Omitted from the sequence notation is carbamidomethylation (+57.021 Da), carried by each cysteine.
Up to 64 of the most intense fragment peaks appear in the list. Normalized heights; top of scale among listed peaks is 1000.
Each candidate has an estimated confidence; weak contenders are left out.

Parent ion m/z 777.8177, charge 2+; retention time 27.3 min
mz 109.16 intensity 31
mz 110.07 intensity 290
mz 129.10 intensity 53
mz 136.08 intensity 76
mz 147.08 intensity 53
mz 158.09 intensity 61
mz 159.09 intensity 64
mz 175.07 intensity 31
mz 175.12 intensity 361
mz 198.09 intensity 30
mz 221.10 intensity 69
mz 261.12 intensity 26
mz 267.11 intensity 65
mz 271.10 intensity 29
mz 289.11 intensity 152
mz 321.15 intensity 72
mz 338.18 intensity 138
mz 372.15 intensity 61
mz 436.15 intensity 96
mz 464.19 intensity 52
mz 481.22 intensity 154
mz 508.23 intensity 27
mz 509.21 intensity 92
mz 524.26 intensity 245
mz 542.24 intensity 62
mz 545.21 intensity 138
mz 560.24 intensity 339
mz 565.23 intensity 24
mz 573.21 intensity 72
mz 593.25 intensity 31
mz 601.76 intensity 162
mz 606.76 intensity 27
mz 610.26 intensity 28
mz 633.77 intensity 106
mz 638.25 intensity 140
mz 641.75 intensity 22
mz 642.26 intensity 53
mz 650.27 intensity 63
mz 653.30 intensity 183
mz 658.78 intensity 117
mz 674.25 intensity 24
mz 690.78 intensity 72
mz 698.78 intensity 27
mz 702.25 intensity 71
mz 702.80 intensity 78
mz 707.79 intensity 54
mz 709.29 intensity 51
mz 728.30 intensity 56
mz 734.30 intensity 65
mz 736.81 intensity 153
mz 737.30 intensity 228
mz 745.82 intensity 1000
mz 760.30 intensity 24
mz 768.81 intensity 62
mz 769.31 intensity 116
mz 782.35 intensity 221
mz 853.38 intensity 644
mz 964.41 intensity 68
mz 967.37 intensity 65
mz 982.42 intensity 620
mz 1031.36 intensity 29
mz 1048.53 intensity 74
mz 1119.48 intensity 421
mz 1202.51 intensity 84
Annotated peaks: y1 +R (175.12) | y2 +Y (338.18) | y3 +W (524.26) | y4 +E (653.30) | y5 +E (782.35) | y6 +A (853.38) | y7 +E (982.42) | y8 +H (1119.48) | y8++ (560.24) | y9++ +M(ox) (633.77) | y10++ +N (690.78) | y11++ +S (734.30) | b2 +SS (175.07) | b3 +N (289.11) | b4 +M(ox) (436.15) | b5 +H (573.21) | b6 +E (702.25) | b9 +AEE (1031.36) | y1-NH3 (158.09) | y2-NH3 (321.15) | y7-H2O (964.41) | y9-CH4SO (1202.51) | y9-CH4SO++ (601.76) | y10-CH4SO++ (658.78) | b3-H2O (271.10) | b4-CH4SO (372.15) | b5-CH4SO (509.21) | b6-CH4SO (638.25) | b7-CH4SO (709.29) | a2 (147.08) | a3 (261.12) | a5 (545.21) | a6 (674.25) | prec-CH4SO++ (745.82) | prec-H2O++ (768.81) | prec-NH3++ (769.31) | internal HE (267.11) | immonium H (110.07) | immonium Y (136.08) | immonium W (159.09)
Proposed sequence: SSNM(ox)HEAEEWYR
Chance of being right: 99%
Alternative assignments: none found
Mods: oxidation on M4
Error: +0.2 ppm
Matched intensity: 82%
Bond coverage: 11 of 11
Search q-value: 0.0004
Organism: Homo sapiens
Observed mass: 1553.621 Da
Specificity: one end was not made by the enzyme

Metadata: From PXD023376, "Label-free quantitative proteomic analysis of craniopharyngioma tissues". Species of origin: Homo sapiens. The sample: material: tumor tissue; clinical group: adamantinomatous craniopharyngioma. Peptides were produced with trypsin as the protease. Spectra from Q Exactive Plus, fragmentation method HCD.